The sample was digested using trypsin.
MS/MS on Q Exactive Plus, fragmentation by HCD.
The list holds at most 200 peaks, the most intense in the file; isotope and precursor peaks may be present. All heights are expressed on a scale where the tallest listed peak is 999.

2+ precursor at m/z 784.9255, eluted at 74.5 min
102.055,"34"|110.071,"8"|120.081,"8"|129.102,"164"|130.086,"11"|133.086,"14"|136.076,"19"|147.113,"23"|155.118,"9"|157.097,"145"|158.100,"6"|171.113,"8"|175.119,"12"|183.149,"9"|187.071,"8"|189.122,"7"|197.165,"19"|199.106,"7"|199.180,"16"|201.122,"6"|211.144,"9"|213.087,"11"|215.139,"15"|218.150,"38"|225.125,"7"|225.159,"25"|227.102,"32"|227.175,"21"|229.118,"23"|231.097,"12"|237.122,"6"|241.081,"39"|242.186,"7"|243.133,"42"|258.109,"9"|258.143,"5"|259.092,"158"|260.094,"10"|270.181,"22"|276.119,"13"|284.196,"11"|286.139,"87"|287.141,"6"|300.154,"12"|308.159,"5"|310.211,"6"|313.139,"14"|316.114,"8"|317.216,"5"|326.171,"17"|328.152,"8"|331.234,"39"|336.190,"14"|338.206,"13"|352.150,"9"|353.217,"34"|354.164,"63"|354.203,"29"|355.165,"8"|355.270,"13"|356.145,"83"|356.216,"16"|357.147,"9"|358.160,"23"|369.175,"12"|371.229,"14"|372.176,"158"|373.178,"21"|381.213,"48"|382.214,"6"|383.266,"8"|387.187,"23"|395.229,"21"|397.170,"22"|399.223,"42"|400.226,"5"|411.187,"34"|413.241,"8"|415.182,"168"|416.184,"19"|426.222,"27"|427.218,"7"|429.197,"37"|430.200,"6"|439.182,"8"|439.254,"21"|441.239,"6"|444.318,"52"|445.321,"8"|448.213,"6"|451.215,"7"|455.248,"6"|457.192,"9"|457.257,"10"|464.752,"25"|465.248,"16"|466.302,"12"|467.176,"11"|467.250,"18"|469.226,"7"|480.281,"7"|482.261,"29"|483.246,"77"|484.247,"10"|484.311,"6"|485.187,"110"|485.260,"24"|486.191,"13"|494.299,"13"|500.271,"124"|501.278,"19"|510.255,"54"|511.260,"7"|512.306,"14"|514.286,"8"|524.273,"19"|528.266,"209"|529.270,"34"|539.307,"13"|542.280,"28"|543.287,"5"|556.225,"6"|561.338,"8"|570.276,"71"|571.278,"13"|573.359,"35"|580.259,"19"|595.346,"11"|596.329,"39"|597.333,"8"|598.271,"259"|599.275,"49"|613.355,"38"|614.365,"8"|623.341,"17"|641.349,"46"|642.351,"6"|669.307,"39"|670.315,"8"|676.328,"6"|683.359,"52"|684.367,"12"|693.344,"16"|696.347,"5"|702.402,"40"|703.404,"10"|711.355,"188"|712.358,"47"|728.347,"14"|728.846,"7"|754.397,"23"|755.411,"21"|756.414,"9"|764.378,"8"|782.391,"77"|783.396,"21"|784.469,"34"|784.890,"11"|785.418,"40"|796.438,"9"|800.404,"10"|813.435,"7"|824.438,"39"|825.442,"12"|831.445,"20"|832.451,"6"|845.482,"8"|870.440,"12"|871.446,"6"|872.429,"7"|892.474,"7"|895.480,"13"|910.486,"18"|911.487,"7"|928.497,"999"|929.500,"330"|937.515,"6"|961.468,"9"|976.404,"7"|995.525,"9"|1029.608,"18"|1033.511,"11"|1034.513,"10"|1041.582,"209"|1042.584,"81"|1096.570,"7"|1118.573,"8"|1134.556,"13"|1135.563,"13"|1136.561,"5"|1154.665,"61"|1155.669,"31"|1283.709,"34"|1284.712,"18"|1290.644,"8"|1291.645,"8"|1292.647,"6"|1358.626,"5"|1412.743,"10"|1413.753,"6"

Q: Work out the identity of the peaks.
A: 147.113 = y1, 218.150 = y2, 331.234 = y3, 444.318 = y4, 573.359 = y5, 702.402 = y6, 831.445 = y7, 928.497 = y8, 464.752 = y8^2+, 1041.582 = y9, 1154.665 = y10, 1283.709 = y11, 1412.743 = y12, 157.097 = b2, 286.139 = b3, 415.182 = b4, 528.266 = b5, 641.349 = b6, 130.086 = y1-NH3, 201.122 = y2-NH3, 813.435 = y7-H2O, 910.486 = y8-H2O, 397.170 = b4-H2O, 510.255 = b5-H2O, 623.341 = b6-H2O, 129.102 = a2, 258.143 = a3, 387.187 = a4, 500.271 = a5, 613.355 = a6, 183.149 = IP-CO internal, 199.106 = PE-CO internal, 199.180 = LI-CO internal, 211.144 = IP internal, 215.139 = EL-CO internal, 225.125 = EL-H2O internal, 227.102 = PE internal, 227.175 = LI internal, 229.118 = VE internal, 231.097 = EE-CO internal, 241.081 = EE-H2O internal, 243.133 = EL internal, 259.092 = EE internal, 338.206 = ELI-H2O internal, 354.164 = EEL-H2O internal, 356.145 = PEE internal, 356.216 = ELI internal, 358.160 = VEE internal, 372.176 = EEL internal, 469.226 = IPEE internal, 485.187 = PEEE internal, 485.260 = EELI internal, 598.271 = PEEEL internal, 711.355 = PEEELI internal, 102.055 = immonium E, 158.100 = b2 iso1, 260.094 = EE internal iso1, 287.141 = b3 iso1, 355.165 = EEL-H2O internal iso1, 357.147 = PEE internal iso1, 373.178 = EEL internal iso1, 416.184 = b4 iso1, 445.321 = y4 iso1, 486.191 = PEEE internal iso1, 501.278 = a5 iso1, 511.260 = b5-H2O iso1, 529.270 = b5 iso1, 599.275 = PEEEL internal iso1, 642.351 = b6 iso1, 703.404 = y6 iso1, 712.358 = PEEELI internal iso1, 832.451 = y7 iso1, 911.487 = y8-H2O iso1, 929.500 = y8 iso1, 1042.584 = y9 iso1, 1155.669 = y10 iso1, 1284.712 = y11 iso1, 1413.753 = y12 iso1

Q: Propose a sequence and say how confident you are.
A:
- GVEELIPEEELIAK: secure

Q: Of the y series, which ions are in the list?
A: y1, y2, y3, y4, y5, y6, y7, y8, y9, y10, y11 and y12.

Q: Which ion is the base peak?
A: m/z 928.497 represents y8, namely the last 8 residues (PEEELIAK), charge 1+.

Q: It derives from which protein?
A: Tyrosine--tRNA ligase 2 (tyrS2, Q9KU92), residues 14 to 27.